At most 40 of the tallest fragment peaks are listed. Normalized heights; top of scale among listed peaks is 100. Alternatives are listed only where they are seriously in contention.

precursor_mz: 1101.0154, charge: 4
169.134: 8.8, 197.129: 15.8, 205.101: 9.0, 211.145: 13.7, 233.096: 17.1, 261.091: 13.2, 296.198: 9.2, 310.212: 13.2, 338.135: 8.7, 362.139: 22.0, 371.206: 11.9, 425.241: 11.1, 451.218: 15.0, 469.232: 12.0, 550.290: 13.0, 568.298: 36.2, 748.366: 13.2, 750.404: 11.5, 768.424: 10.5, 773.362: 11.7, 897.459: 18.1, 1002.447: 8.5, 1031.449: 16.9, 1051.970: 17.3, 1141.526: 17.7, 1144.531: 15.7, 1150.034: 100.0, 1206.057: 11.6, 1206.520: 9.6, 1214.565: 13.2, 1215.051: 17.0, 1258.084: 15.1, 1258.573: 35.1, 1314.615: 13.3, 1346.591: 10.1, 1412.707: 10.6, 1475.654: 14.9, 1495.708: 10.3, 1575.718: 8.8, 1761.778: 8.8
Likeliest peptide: EEPLVSLEGSNSAVTMELSEPVVENGEVEMALEESWEHSK
Certainty: 90%
Mods: none; Monoisotopic mass: 4400.0200 Da; Precursor error: +2.8 ppm; Backbone bonds with an ion: 16 of 39; Protein: Eukaryotic peptide chain release factor GTP-binding subunit ERF3B (GSPT2, Q8IYD1); Protein's organism: Homo sapiens; Observed mass: 4400.032 Da
Marked peaks: 371.21 [y3], 773.36 [y6], 1031.45 [y8], 1144.53 [y9], 1475.65 [y12], 1002.45 [y17++], 1051.97 [y18++], 1150.03 [y20++], 1214.57 [y21++], 1258.08 [y22++], 1314.62 [y23++], 469.23 [b4], 568.30 [b5], 768.42 [b7], 897.46 [b8], 1412.71 [b14], 1141.53 [y20-NH3++], 1206.06 [y21-NH3++], 338.14 [b3-H2O], 451.22 [b4-H2O], 550.29 [b5-H2O], 750.40 [b7-H2O], 169.13 [internal PV-CO], 197.13 [internal PV], 205.10 [internal TM-CO], 211.15 [internal PL], 233.10 [internal TM], 261.09 [internal ME], 296.20 [internal PVV], 310.21 [internal PLV], 362.14 [internal TME], 425.24 [internal EPVV]

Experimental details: The sample is from Homo sapiens. The digesting enzyme was trypsin. The experiment used HCD for fragmentation.